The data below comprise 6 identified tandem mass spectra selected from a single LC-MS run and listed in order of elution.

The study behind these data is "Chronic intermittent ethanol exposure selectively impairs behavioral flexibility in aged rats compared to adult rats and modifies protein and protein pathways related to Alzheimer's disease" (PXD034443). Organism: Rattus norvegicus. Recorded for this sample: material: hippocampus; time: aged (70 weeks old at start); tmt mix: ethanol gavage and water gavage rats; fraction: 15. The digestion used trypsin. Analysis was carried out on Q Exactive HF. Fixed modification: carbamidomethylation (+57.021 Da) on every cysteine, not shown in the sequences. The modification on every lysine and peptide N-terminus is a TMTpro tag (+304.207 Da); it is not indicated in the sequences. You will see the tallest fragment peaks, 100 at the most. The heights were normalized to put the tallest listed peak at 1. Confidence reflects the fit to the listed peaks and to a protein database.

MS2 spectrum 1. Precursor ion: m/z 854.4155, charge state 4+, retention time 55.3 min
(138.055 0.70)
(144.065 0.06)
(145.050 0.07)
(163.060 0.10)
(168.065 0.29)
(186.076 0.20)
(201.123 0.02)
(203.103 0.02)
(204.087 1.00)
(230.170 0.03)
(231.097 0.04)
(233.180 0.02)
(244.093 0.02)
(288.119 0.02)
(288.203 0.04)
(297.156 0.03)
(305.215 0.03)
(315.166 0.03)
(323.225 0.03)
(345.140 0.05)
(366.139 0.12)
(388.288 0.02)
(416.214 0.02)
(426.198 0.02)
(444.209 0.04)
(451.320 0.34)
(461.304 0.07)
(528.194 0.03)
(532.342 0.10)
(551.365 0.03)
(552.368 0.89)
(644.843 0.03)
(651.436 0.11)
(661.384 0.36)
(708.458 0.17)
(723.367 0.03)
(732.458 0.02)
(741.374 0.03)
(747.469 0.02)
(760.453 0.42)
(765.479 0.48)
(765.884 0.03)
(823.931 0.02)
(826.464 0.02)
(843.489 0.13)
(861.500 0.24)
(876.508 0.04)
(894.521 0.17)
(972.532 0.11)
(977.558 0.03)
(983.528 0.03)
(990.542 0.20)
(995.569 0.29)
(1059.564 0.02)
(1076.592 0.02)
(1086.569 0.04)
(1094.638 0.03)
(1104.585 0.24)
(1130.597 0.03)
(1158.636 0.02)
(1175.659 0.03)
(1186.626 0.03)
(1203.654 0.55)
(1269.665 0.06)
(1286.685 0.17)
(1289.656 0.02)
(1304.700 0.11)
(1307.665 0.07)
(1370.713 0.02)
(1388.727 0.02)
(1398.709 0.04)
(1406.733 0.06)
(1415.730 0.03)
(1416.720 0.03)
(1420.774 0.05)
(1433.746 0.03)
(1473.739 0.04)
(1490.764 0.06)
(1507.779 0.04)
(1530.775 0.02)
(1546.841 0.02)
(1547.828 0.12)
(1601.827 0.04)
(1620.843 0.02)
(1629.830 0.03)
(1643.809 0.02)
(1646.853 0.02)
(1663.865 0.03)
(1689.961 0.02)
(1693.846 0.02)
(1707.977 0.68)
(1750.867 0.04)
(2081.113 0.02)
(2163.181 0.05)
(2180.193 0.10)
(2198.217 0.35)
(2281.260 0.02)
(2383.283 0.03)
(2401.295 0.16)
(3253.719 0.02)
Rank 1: GVAEVTEN(HexNAc2Hex5)VTEGGVTK
Confidence: 90%
Also possible: nothing close
Protein: P2X purinoceptor 7 (P2rx7, Q64663) | Taxon: Rattus norvegicus | Observed mass: 3413.633 Da
Fragment annotation: 138.06 is HexNAc fragment oxonium | 144.07 is HexNAc fragment oxonium | 168.07 is HexNAc-2H2O oxonium | 186.08 is HexNAc-H2O oxonium | 201.12 is internal VT | 203.10 is internal TE-CO | 204.09 is HexNAc oxonium | 231.10 is internal TE | 244.09 is internal EN | 288.12 is internal TEG | 297.16 is internal NVT-H2O | 305.22 is cleaved tag | 315.17 is internal NVT | 345.14 is internal TEN | 366.14 is HexHexNAc oxonium | 444.21 is internal VTEN | 451.32 is y1+ | 461.30 is b2+ | 528.19 is Hex2HexNAc oxonium | 532.34 is b3+ | 552.37 is y2+ | 651.44 is y3+ | 661.38 is b4+ | 708.46 is y4+ | 732.46 is a5+ | 747.47 is y5-H2O+ | 760.45 is b5+ | 765.48 is y5+ | 843.49 is b6-H2O+ | 861.50 is b6+ | 876.51 is y6-H2O+ | 894.52 is y6+ | 972.53 is b7-H2O+ | 977.56 is y7-H2O+ | 990.54 is b7+ | 995.57 is y7+ | 1076.59 is a8+ | 1086.57 is b8-H2O+ | 1094.64 is y8+ | 1104.59 is b8+ | 1175.66 is a9+ | 1186.63 is b9-NH3+ | 1203.65 is b9+ | 1286.69 is b10-H2O+ | 1304.70 is b10+ | 1415.73 is b11-H2O+ | 1416.72 is b11-NH3+ | 1433.75 is b11+ | 1473.74 is b12-NH3+ | 1490.76 is b12+ | 1629.83 is b14-NH3+ | 1646.85 is b14+ | 2198.22 is Y0+ | 2401.30 is Y1+

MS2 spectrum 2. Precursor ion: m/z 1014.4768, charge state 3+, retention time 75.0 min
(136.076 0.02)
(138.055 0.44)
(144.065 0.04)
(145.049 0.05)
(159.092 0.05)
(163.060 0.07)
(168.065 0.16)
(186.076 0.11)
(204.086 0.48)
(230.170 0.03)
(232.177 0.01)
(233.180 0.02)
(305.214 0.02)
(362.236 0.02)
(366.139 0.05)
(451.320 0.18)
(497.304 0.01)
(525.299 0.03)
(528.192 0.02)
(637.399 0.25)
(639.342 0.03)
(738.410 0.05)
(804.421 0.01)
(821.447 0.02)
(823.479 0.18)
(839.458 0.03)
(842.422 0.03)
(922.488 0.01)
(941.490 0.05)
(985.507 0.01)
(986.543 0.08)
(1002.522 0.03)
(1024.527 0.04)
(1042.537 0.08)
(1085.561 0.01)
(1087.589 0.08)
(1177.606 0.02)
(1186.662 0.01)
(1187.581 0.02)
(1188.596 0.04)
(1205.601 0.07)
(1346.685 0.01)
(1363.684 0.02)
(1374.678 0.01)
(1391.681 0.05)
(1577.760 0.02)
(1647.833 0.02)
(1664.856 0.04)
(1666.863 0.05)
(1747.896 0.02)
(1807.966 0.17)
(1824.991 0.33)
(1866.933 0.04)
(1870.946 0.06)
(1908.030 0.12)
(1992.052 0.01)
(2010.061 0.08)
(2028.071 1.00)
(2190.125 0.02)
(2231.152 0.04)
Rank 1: GYN(HexNAc2Hex5)VTYWWK
Confidence: 90%
Also possible: nothing close
Observed mass: 3040.409 Da
Fragment annotation: 136.08 is imm Y | 138.06 is HexNAc fragment oxonium | 144.07 is HexNAc fragment oxonium | 159.09 is imm W | 168.07 is HexNAc-2H2O oxonium | 186.08 is HexNAc-H2O oxonium | 204.09 is HexNAc oxonium | 305.21 is cleaved tag | 362.24 is b1+ | 366.14 is HexHexNAc oxonium | 451.32 is y1+ | 497.30 is a2+ | 525.30 is b2+ | 528.19 is Hex2HexNAc oxonium | 637.40 is y2+ | 639.34 is b3+ | 738.41 is b4+ | 821.45 is b5-H2O+ | 823.48 is y3+ | 839.46 is b5+ | 986.54 is y4+ | 1002.52 is b6+ | 1087.59 is y5+ | 1186.66 is y6+ | 1188.60 is b7+ | 1346.69 is a8+ | 1374.68 is b8+ | 1824.99 is Y0+ | 2028.07 is Y1+ | 2231.15 is Y2+

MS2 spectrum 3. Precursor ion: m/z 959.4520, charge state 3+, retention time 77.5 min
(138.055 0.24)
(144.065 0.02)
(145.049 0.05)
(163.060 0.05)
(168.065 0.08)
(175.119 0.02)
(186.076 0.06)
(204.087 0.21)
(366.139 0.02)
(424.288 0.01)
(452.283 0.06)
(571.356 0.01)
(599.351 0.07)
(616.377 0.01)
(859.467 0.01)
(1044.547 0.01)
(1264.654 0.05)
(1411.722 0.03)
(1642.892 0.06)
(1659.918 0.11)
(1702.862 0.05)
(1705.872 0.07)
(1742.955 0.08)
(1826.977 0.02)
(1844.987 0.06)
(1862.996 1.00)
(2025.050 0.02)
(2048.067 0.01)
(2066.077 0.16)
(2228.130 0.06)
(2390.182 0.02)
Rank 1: FFPYAN(HexNAc2Hex5)GTLGIR
Confidence: 90%
Also possible: nothing close
Observed mass: 2875.334 Da
Fragment annotation: 138.06 is HexNAc fragment oxonium | 144.07 is HexNAc fragment oxonium | 168.07 is HexNAc-2H2O oxonium | 175.12 is y1+ | 186.08 is HexNAc-H2O oxonium | 204.09 is HexNAc oxonium | 366.14 is HexHexNAc oxonium | 424.29 is a1+ | 452.28 is b1+ | 571.36 is a2+ | 599.35 is b2+ | 616.38 is y6+ | 859.47 is b4+ | 1044.55 is b6+ | 1659.92 is Y0+ | 1863.00 is Y1+ | 2066.08 is Y2+ | 2228.13 is Y3+ | 2390.18 is Y4+

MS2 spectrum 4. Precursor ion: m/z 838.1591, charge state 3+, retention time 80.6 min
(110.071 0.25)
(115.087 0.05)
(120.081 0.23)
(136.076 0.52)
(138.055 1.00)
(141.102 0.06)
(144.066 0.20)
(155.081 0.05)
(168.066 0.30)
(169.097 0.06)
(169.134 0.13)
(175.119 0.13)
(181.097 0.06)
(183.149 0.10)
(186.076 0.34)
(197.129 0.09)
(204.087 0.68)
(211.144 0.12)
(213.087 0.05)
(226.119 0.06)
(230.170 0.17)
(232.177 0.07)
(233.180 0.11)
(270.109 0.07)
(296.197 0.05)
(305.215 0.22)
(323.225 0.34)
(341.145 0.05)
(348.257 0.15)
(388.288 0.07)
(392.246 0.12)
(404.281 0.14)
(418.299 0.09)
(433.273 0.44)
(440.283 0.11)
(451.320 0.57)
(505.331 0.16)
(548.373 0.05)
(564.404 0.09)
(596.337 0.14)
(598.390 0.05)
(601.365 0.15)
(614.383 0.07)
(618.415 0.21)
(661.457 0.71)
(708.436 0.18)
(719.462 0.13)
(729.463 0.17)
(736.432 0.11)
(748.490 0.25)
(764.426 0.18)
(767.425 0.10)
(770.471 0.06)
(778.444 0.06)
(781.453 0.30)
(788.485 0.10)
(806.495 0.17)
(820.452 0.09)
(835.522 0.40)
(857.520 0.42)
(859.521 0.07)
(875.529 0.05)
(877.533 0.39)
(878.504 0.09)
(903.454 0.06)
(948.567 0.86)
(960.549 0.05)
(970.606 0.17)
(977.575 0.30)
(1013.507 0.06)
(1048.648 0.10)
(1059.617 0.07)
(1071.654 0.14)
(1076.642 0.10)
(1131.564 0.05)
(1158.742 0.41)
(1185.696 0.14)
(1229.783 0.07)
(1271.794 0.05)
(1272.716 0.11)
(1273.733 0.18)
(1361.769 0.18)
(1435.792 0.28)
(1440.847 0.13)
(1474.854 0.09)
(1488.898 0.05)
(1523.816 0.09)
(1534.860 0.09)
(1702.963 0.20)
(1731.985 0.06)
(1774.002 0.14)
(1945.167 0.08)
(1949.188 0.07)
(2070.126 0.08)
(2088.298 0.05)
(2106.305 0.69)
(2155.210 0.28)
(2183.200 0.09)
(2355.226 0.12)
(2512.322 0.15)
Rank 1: SIITSAAPLISSPLK plus O-linked sugar of composition HexNAc2 (+406.159 Da), site not determined
Confidence: 90%
Also possible: nothing close
Observed mass: 2511.455 Da
Fragment annotation: 138.06 is HexNAc fragment oxonium | 141.10 is internal AP-CO | 144.07 is HexNAc fragment oxonium | 168.07 is HexNAc-2H2O oxonium | 169.10 is internal AP | 183.15 is internal PL-CO | 186.08 is HexNAc-H2O oxonium | 204.09 is HexNAc oxonium | 211.14 is internal PL | 305.22 is cleaved tag | 392.25 is b1+ | 451.32 is y1+ | 505.33 is b2+ | 564.40 is y2+ | 618.42 is b3+ | 661.46 is y3+ | 719.46 is b4+ | 736.43 is y12-NH3++ | 748.49 is y4+ | 770.47 is Y1+++ | 788.49 is b5-H2O+ | 806.50 is b5+ | 835.52 is y5+ | 859.52 is b6-H2O+ | 877.53 is b6+ | 948.57 is b7+ | 1158.74 is y8+ | 1229.78 is y9+ | 1271.79 is b10+ | 1488.90 is y12+ | 2106.31 is Y0+

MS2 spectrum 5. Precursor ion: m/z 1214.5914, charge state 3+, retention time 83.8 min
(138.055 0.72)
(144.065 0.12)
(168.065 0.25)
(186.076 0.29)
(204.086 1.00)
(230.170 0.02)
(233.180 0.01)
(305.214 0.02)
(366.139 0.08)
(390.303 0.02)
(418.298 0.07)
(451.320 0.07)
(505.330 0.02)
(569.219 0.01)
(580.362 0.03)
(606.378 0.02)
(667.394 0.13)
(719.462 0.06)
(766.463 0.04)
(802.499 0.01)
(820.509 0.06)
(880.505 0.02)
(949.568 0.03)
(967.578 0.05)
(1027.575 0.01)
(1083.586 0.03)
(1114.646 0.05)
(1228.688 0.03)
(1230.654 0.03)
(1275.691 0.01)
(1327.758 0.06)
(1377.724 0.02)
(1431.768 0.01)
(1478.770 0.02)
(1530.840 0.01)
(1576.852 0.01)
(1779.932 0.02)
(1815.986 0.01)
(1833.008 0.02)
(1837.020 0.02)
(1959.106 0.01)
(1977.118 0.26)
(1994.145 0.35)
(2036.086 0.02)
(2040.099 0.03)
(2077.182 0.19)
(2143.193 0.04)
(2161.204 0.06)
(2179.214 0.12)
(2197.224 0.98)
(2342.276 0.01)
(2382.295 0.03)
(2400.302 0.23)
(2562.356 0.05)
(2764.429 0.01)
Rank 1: ISTLTFFNVSEK, glycosylated (about 1648 Da of glycan, composition uncertain)
Confidence: 90%
Also possible: nothing close
Observed mass: 3640.752 Da
Fragment annotation: 138.06 is HexNAc fragment oxonium | 144.07 is HexNAc fragment oxonium | 168.07 is HexNAc-2H2O oxonium | 186.08 is HexNAc-H2O oxonium | 204.09 is HexNAc oxonium | 305.21 is cleaved tag | 366.14 is HexHexNAc oxonium | 390.30 is a1+ | 418.30 is b1+ | 451.32 is y1+ | 505.33 is b2+ | 580.36 is y2+ | 606.38 is b3+ | 667.39 is y3+ | 719.46 is b4+ | 766.46 is y4+ | 802.50 is b5-H2O+ | 820.51 is b5+ | 880.51 is y5+ | 949.57 is b6-H2O+ | 967.58 is b6+ | 1027.58 is y6+ | 1114.65 is b7+ | 1228.69 is b8+ | 1275.69 is y8+ | 1327.76 is b9+ | 1576.85 is y11+ | 1994.15 is Y0+ | 2197.22 is Y1+ | 2400.30 is Y2+ | 2562.36 is Y3+

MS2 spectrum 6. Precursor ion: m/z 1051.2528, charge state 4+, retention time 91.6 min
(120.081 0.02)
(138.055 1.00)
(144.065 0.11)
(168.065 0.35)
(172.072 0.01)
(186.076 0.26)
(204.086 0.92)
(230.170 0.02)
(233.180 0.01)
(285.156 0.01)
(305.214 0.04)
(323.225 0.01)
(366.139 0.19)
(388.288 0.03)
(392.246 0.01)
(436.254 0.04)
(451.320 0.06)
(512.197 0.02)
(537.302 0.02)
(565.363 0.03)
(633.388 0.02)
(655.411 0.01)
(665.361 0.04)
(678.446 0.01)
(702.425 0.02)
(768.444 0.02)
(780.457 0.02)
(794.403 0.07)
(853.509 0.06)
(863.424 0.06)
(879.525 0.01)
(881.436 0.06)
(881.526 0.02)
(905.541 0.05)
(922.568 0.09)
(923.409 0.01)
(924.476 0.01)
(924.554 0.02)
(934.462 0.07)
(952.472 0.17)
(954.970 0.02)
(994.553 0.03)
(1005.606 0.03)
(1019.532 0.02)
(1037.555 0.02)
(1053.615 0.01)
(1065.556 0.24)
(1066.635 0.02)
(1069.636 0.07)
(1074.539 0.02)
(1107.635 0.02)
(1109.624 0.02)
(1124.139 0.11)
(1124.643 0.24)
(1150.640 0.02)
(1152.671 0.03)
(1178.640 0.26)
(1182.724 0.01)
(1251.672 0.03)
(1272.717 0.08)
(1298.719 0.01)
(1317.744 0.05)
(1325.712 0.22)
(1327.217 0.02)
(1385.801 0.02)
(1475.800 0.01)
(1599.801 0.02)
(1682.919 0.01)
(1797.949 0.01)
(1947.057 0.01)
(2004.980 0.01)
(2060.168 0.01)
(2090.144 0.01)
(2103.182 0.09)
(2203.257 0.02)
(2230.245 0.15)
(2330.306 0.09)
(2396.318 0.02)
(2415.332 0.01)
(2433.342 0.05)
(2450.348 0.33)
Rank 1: MTQESALIFPFLNK plus an N-glycan near 1955 Da; its composition is open
Confidence: 90%
Also possible: nothing close
Observed mass: 4200.982 Da
Fragment annotation: 120.08 is imm F | 138.06 is HexNAc fragment oxonium | 144.07 is HexNAc fragment oxonium | 168.07 is HexNAc-2H2O oxonium | 186.08 is HexNAc-H2O oxonium | 204.09 is HexNAc oxonium | 305.21 is cleaved tag | 366.14 is HexHexNAc oxonium | 436.25 is b1+ | 451.32 is y1+ | 537.30 is b2+ | 565.36 is y2+ | 665.36 is b3+ | 678.45 is y3+ | 794.40 is b4+ | 863.42 is b5-H2O+ | 881.44 is b5+ | 905.54 is y5-NH3+ | 922.57 is y5+ | 924.48 is a6+ | 934.46 is b6-H2O+ | 952.47 is b6+ | 1037.56 is a7+ | 1065.56 is b7+ | 1069.64 is y6+ | 1124.14 is Y0++ | 1124.64 is Y0++ isotope | 1150.64 is a8+ | 1178.64 is b8+ | 1182.72 is y7+ | 1325.71 is b9+ | 1327.22 is Y2++ | 1682.92 is b12+ | 2450.35 is Y1+